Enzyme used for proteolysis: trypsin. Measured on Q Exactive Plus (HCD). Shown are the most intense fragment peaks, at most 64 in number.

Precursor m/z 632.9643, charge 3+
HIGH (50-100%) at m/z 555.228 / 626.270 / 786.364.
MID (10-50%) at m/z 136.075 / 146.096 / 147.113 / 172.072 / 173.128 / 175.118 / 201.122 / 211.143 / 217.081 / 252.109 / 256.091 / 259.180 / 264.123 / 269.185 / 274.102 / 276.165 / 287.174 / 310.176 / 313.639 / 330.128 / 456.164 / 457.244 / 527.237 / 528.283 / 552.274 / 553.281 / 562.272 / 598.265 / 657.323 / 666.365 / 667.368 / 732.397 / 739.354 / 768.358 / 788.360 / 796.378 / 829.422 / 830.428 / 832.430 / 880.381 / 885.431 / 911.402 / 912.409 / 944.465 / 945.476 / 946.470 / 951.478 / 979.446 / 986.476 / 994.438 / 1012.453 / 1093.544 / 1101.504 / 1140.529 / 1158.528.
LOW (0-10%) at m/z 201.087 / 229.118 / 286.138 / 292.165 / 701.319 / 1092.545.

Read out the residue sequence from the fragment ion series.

The precursor, m/z 632.9643 with charge state 3+, has neutral mass 1895.871 Da.

The y series goes from the C-terminus, and its starting value is water plus a proton (19.018):
y1 147.113: +128.095 = K
y2 310.176: +163.063 = Y
y3 457.244: +147.068 = F
y4 528.283: +71.039 = A
y5 657.323: +129.040 = E
y6 786.364: +129.041 = E
y7 885.431: +99.067 = V
y8 986.476: +101.045 = T
y9 1101.504: +115.028 = D
y10 1158.528: +57.024 = G
Difference between MH+ and the last y ion: 738.35 = a stretch that the mass alone does not identify

Series: b; read from: N-terminus; start: a proton (1.007):
b2 252.109: +251.102 = a gap that may be H + N (this step gives no order)
b4 456.164: +204.055 = a gap that may be G + M(+15.99) (this step gives no order)
b5 555.228: +99.064 = V
b6 626.270: +71.042 = A
b7 739.354: +113.084 = L/I
b8 796.378: +57.024 = G
b9 911.402: +115.024 = D
b10 1012.453: +101.051 = T

Together the steps give [251.102][204.055]VALGDTVEEAFYK, with each open stretch written as its mass. Mass does not tell L from I, so L stands for either.

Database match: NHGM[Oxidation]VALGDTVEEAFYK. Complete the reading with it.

NH weighs 251.102, for the gap of 251.102.
GM[Oxidation] weighs 204.057, for the gap of 204.055.
Total: 1895.872 Da calculated, 1895.871 Da from the precursor.

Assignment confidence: high, 99%
What each peak is: Imm-Y = 136.08 | y_1 = 147.11 | internal TV-CO = 173.13 | internal EA = 201.09 | internal TV = 201.12 | internal DT = 217.08 | internal VE = 229.12 | b_2 = 252.11 | internal GDT-H2O = 256.09 | internal GDT = 274.10 | internal LGD = 286.14 | y_2-H2O = 292.17 | y_2 = 310.18 | b_6^2 = 313.64 | internal EEA = 330.13 | b_4 = 456.16 | y_3 = 457.24 | a_5 = 527.24 | y_4 = 528.28 | b_5 = 555.23 | b_6-CH4SO = 562.27 | b_6 = 626.27 | y_5 = 657.32 | b_7 = 739.35 | y_6-H2O = 768.36 | y_6 = 786.36 | b_8 = 796.38 | y_7 = 885.43 | b_9 = 911.40 | b_9 isotope = 912.41 | y_8 = 986.48 | b_10-H2O = 994.44 | b_10 = 1012.45 | y_9 = 1101.50 | y_10-H2O = 1140.53 | y_10 = 1158.53